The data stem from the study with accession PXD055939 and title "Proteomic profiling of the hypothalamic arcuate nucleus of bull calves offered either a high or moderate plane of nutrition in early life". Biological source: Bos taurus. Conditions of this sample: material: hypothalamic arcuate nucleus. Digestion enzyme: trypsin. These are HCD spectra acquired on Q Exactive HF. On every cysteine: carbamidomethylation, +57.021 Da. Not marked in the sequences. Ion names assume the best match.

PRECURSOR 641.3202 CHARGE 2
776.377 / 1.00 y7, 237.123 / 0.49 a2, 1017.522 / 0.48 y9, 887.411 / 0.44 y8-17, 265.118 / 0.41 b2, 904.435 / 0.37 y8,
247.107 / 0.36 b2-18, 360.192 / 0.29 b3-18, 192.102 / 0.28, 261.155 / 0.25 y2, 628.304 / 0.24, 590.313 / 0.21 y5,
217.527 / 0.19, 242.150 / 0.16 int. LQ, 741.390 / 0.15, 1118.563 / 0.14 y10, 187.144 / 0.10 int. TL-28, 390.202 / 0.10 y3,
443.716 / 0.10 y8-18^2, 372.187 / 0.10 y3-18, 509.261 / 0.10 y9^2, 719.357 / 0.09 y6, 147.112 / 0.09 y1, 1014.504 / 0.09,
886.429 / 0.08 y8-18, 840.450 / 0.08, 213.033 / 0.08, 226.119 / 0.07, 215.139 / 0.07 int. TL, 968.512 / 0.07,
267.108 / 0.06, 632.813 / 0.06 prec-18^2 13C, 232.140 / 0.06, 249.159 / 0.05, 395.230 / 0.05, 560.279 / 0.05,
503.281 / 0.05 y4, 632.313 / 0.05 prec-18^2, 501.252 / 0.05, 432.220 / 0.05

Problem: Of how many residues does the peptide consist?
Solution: Its length is 11 residues.

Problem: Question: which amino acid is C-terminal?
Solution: K, that is, lysine.

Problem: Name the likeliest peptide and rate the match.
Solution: YTLQGESLENK
ID confidence: 99%